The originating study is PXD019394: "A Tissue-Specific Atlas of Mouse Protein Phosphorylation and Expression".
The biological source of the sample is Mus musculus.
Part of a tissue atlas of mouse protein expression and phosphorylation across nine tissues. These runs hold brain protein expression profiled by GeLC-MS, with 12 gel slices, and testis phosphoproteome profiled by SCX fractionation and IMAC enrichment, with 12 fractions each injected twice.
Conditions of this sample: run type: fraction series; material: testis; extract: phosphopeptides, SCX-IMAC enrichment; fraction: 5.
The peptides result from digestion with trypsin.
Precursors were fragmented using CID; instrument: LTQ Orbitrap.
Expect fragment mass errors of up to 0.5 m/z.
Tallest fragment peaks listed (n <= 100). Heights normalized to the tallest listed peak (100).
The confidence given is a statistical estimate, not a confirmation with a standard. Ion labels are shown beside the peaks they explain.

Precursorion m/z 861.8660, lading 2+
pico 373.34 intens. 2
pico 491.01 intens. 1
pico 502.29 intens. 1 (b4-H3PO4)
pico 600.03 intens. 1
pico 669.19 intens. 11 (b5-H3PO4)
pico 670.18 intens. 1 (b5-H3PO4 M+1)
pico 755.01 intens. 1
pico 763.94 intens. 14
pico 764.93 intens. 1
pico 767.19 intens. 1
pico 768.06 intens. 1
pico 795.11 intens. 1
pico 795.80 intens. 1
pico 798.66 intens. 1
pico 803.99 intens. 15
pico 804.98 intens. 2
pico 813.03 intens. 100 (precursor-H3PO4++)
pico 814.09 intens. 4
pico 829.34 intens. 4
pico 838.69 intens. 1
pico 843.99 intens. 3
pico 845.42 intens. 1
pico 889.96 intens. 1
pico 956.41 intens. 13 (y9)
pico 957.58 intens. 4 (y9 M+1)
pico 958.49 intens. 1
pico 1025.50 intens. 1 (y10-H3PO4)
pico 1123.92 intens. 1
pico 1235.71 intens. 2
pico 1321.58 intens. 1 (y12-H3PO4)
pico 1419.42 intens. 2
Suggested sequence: RFS(ph)ES(ph)PPSALQTSR [fairly high]
Elemental formula: C66H109N21O29P2; Calculated mass: 1721.7175 Da; Precursor mass error: -0.0 ppm; Explained intensity: 67%; Cleavages seen: 1 of 13; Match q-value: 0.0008; Taxon: Mus musculus